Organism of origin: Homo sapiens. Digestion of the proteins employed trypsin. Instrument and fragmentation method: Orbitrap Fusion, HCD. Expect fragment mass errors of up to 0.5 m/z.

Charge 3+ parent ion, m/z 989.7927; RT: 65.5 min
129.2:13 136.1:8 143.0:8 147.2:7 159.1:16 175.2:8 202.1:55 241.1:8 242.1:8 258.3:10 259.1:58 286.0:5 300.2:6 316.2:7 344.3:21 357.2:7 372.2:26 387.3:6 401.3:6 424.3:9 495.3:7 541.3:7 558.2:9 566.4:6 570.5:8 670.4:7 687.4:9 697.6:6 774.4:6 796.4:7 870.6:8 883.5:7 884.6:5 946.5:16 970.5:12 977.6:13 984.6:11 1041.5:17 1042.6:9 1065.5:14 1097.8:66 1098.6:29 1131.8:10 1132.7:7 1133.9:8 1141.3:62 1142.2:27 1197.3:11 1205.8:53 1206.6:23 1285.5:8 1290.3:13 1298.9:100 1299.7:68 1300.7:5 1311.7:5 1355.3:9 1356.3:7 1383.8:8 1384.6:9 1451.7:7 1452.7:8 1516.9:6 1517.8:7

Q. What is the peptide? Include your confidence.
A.
#1 NSGIWESPELDRNLAEDASSTEAAGGYK (confidence 99%)

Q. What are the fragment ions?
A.
147.2	y1
424.3	y4
495.3	y5
566.4	y6
796.4	y8
883.5	y9
970.5	y10
1041.5	y11
1285.5	y13
870.6	y17²⁺
984.6	y19²⁺
1097.8	y21²⁺
1141.3	y22²⁺
1205.8	y23²⁺
1298.9	y24²⁺
1355.3	y25²⁺
1383.8	y26²⁺
202.1	b2
259.1	b3
372.2	b4
558.2	b5
687.4	b6
774.4	b7
1384.6	b12
129.2	y1-H2O
1451.7	y15-H2O
241.1	b3-H2O
242.1	b3-NH3
541.3	b5-NH3
344.3	a4 or b6²⁺
136.1	immonium Y
159.1	immonium W
884.6	y9 13C
1042.6	y11 13C